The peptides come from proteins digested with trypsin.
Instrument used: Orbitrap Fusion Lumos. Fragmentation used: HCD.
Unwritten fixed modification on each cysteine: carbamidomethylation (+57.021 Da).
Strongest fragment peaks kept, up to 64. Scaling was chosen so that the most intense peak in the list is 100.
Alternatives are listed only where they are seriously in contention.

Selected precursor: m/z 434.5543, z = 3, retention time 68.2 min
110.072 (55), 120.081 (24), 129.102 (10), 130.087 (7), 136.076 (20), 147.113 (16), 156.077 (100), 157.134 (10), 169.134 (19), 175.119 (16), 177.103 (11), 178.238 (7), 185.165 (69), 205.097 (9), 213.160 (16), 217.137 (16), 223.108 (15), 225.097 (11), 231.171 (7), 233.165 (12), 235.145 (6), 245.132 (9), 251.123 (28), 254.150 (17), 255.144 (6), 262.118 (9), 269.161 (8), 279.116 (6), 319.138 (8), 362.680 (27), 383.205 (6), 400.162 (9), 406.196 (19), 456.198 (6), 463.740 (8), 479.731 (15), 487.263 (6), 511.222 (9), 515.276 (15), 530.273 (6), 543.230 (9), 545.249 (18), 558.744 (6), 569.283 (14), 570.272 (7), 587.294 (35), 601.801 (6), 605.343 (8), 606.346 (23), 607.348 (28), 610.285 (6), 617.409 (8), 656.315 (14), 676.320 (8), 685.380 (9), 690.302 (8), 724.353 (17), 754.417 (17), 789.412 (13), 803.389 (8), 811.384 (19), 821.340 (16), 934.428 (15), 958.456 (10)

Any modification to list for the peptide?
No reportable modification.

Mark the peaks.
110.072 = immonium H, 120.081 = immonium F, 156.077 = y1, 177.103 = GF-CO internal, 185.165 = a2, 205.097 = GF internal, 213.160 = b2, 217.137 = LM-CO internal, 225.097 = SH internal, 245.132 = LM internal, 251.123 = MF-CO internal, 262.118 = FN internal, 269.161 = y2, 279.116 = MF internal, 319.138 = GFN internal, 362.680 = y6 2+, 383.205 = y3, 406.196 = y7 2+, 456.198 = HGFN internal, 479.731 = y8 2+, 530.273 = y4, 545.249 = y9 2+, 570.272 = y5-NH3, 587.294 = y5, 724.353 = y6, 811.384 = y7, 958.456 = y8

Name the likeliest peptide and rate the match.
VLMFSHGFNIH (99%)

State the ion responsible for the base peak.
m/z 156.077 = y1; the last residue (H), charge 1+.

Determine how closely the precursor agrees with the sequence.
The theoretical m/z is 434.5535, which gives an error of +1.8 ppm.

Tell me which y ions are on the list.
y1, y2, y3, y4, y5, y6, y7, y8 and y9.